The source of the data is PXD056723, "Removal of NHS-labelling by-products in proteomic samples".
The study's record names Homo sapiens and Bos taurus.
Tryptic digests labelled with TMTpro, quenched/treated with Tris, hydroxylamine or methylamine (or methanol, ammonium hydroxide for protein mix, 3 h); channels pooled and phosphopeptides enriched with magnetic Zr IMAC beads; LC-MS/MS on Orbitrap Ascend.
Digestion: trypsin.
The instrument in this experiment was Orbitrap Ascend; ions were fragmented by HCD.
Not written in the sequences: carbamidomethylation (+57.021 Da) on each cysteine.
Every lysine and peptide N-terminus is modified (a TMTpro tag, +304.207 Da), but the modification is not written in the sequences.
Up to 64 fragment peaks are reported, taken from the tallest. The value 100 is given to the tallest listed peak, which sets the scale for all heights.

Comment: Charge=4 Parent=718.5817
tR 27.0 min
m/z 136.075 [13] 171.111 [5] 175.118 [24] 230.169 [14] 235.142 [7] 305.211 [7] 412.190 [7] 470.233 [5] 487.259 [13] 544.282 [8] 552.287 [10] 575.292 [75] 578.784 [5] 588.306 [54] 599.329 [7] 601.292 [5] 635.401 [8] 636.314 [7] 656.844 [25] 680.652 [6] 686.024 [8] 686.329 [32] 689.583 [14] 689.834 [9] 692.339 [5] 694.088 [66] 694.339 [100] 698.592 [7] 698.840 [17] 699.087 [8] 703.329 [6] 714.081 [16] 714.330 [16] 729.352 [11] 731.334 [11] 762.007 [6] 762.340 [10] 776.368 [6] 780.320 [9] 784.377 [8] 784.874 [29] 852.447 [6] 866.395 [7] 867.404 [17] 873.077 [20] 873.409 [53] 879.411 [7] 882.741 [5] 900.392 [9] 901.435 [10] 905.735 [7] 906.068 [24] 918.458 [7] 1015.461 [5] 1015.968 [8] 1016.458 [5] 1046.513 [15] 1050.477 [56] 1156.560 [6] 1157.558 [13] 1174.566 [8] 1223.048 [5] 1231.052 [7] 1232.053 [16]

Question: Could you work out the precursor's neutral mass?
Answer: 2870.298 Da, which is the difference m/z − 1.00728 multiplied by 4.

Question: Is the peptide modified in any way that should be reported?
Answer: Yes, report phosphorylation on S10.

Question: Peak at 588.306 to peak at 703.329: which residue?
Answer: A gap of 115.023 fits aspartate (D), residue mass 115.027.

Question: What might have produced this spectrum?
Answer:
- ESDKEDGRES[+79.9663]PSYDTPSQR, 98%

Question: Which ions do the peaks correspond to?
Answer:
175.12 y1
487.26 y4
588.31 y5
703.33 y6
866.40 y7
1050.48 y9
780.32 y13 2+
636.31 b3
599.33 b5 2+
656.84 b6 2+
552.29 b9 3+
762.01 b14 3+
470.23 y4-NH3
731.33 y13-H3PO4 2+
694.09 parent-H3PO4 4+
714.08 parent-H2O 4+
714.33 parent-NH3 4+
136.08 immonium Y
305.21 cleaved tag
694.34 parent-H3PO4 4+ isotope
762.34 b14 3+ isotope

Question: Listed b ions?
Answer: b3, b5, b6, b9 and b14.

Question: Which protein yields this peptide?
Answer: Sodium bicarbonate cotransporter 3 (SLC4A7, Q9Y6M7, Homo sapiens), residues 75 to 93.